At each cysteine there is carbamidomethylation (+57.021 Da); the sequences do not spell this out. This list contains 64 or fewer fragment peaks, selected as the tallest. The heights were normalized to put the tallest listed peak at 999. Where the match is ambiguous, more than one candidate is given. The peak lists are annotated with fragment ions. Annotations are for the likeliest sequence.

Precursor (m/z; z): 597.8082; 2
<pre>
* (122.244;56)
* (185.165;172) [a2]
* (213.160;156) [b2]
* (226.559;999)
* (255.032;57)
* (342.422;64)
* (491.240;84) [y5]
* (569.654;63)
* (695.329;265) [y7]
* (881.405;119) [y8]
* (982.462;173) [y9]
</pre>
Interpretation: IVTWGFGAMGR
How sure: 0.90
PTMs: none
Calculated monoisotopic mass: 1193.6015 Da
Mass error: +0.2 ppm
Intensity explained: 44%
Backbone bonds with an ion: 4 of 10
Observed mass: 1193.602 Da
Order taken from the database: I1-V2, G5-F6, G7-R11

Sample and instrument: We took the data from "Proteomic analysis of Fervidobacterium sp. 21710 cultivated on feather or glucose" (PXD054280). The sample: organism: Fervidobacterium sp; strain: DSM 21710; genome: CP126500. The protein sample was treated with trypsin for digestion. Data were collected on Orbitrap Exploris 480.